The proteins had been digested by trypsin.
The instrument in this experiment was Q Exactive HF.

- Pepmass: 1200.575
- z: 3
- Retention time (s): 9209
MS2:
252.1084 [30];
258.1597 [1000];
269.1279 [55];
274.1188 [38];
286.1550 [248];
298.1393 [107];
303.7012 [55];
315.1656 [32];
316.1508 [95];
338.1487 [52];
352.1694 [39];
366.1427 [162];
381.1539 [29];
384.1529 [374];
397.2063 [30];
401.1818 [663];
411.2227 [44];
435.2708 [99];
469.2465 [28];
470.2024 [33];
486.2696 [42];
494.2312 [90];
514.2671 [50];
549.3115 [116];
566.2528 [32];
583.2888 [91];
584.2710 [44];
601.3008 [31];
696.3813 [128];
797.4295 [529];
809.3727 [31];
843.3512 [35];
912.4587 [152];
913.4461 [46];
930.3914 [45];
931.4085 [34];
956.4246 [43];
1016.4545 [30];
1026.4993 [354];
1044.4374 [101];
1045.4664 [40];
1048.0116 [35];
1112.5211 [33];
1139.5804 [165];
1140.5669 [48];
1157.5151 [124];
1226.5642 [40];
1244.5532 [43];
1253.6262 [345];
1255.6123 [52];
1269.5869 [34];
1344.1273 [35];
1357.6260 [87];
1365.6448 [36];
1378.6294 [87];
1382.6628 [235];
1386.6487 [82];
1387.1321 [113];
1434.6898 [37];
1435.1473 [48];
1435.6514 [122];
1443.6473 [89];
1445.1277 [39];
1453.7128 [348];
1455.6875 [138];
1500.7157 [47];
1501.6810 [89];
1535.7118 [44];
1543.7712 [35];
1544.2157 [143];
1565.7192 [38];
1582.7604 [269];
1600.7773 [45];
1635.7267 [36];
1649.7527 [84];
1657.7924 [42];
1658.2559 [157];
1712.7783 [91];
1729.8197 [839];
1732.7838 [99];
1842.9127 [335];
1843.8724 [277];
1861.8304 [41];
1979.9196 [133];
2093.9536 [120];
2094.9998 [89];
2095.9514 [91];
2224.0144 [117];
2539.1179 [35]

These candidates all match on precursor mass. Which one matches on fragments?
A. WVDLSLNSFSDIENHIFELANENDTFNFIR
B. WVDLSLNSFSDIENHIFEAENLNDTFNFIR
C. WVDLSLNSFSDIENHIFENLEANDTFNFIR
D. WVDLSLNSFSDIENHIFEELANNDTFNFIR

B (WVDLSLNSFSDIENHIFEAENLNDTFNFIR). Matched b and y ions per candidate: 18 for A, 21 for B, 19 for C and 18 for D.

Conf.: 99%
Peak assignments:
252.1084 → int. NH
258.1597 → a2
286.1550 → b2
298.1393 → int. DLS-H2O
315.1656 → int. SLN
316.1508 → int. DLS
381.1539 → int. ENH
401.1818 → b3
435.2708 → y3
486.2696 → a4
514.2671 → b4
549.3115 → y4
583.2888 → b5-H2O
601.3008 → b5
696.3813 → y5
797.4295 → y6
912.4587 → y7
913.4461 → y15-NH3++
1026.4993 → y8
1139.5804 → y9
1253.6262 → y10
1269.5869 → y21++
1365.6448 → y11-NH3
1382.6628 → y11
1386.6487 → y23++
1435.1473 → y24-NH3++
1435.6514 → y24-NH3++ isotope
1443.6473 → y24++
1453.7128 → y12
1565.7192 → y13-NH3
1582.7604 → y13
1657.7924 → y28++
1712.7783 → y14-NH3
1729.8197 → y14
1842.9127 → y15